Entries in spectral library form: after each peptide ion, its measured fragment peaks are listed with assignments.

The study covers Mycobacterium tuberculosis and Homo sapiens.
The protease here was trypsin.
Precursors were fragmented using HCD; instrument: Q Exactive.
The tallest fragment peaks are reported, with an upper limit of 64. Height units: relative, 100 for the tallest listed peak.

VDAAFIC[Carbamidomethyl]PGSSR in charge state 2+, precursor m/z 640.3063
mz 101.071 intens 5 / mz 115.086 intens 4 internal AA-CO / mz 120.080 intens 35 immonium F / mz 129.102 intens 7 / mz 130.086 intens 4 / mz 133.043 intens 7 immonium C(cam)
mz 136.075 intens 26 / mz 143.081 intens 4 internal AA / mz 143.117 intens 3 / mz 147.112 intens 7 / mz 159.076 intens 4 internal DA-CO / mz 169.096 intens 9
mz 171.112 intens 4 / mz 175.118 intens 14 y1 / mz 187.071 intens 14 internal DA / mz 187.107 intens 19 a2 / mz 191.117 intens 5 internal AF-CO / mz 207.112 intens 13
mz 215.102 intens 75 b2 / mz 216.102 intens 4 / mz 219.112 intens 8 internal AF / mz 233.164 intens 10 internal FI-CO / mz 234.144 intens 4 / mz 235.106 intens 11
mz 241.117 intens 4 / mz 245.127 intens 6 y2-NH3 / mz 258.107 intens 34 internal DAA / mz 258.143 intens 4 a3 / mz 261.159 intens 5 internal FI / mz 262.150 intens 4 y2
mz 274.121 intens 3 internal IC[Carbamidomethyl] / mz 286.138 intens 65 b3 / mz 290.148 intens 12 internal AAF / mz 307.142 intens 9 / mz 311.169 intens 9 / mz 317.147 intens 4
mz 318.147 intens 4 / mz 329.181 intens 8 a4 / mz 331.196 intens 16 / mz 332.147 intens 6 y6++ / mz 337.149 intens 4 / mz 357.175 intens 13 b4
mz 362.169 intens 7 / mz 377.180 intens 5 / mz 388.184 intens 7 / mz 405.175 intens 18 internal DAAF / mz 406.208 intens 5 / mz 443.222 intens 6
mz 444.280 intens 5 / mz 458.179 intens 5 / mz 459.223 intens 6 / mz 476.249 intens 5 / mz 486.229 intens 19 b5-H2O / mz 503.255 intens 69 y5
mz 504.252 intens 12 / mz 551.198 intens 6 / mz 645.273 intens 5 y6-H2O / mz 646.259 intens 11 y6-NH3 / mz 663.285 intens 100 y6 / mz 776.368 intens 90 y7
mz 923.436 intens 80 y8 / mz 994.473 intens 30 y9 / mz 1065.510 intens 18 y10 / mz 1180.537 intens 11 y11
Chance of being right: 0.99

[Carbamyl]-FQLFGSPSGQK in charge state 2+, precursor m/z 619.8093
mz 101.071 intens 45 immonium Q / mz 120.080 intens 100 immonium F / mz 129.102 intens 15 y1-H2O / mz 130.086 intens 9 y1-NH3 / mz 136.075 intens 6 / mz 143.118 intens 4
mz 147.112 intens 14 y1 / mz 157.060 intens 6 / mz 163.086 intens 32 a1 / mz 165.102 intens 16 / mz 171.076 intens 5 / mz 173.128 intens 7
mz 175.071 intens 5 / mz 175.118 intens 16 / mz 185.091 intens 6 internal SP / mz 191.081 intens 32 b1 / mz 196.143 intens 4 / mz 197.128 intens 6
mz 201.123 intens 6 / mz 203.066 intens 11 / mz 208.107 intens 13 / mz 214.154 intens 7 / mz 219.149 intens 6 / mz 258.144 intens 7 y2-NH3
mz 259.106 intens 6 / mz 259.139 intens 7 / mz 274.118 intens 5 / mz 275.170 intens 4 y2 / mz 276.133 intens 49 / mz 286.101 intens 7
mz 291.143 intens 7 a2 / mz 302.112 intens 10 b2-NH3 / mz 304.112 intens 14 / mz 319.138 intens 77 b2 / mz 332.191 intens 12 y3 / mz 370.172 intens 14 internal PSGQ
mz 388.182 intens 5 / mz 389.217 intens 6 internal QLF / mz 417.195 intens 5 / mz 419.221 intens 6 y4 / mz 432.221 intens 14 b3 / mz 447.254 intens 5
mz 447.650 intens 4 / mz 498.270 intens 5 / mz 499.250 intens 5 y5-NH3 / mz 504.281 intens 9 / mz 513.695 intens 4 / mz 515.766 intens 5 y10-H2O++
mz 516.276 intens 62 y5 / mz 535.706 intens 5 / mz 541.331 intens 14 / mz 589.363 intens 9 / mz 603.308 intens 16 y6 / mz 604.954 intens 5
mz 605.280 intens 7 / mz 633.328 intens 5 / mz 642.317 intens 8 y7-H2O / mz 660.328 intens 54 y7 / mz 688.432 intens 4 / mz 709.421 intens 10
mz 734.380 intens 8 / mz 789.384 intens 6 y8-H2O / mz 807.396 intens 61 y8 / mz 920.479 intens 30 y9
Chance of being right: 0.90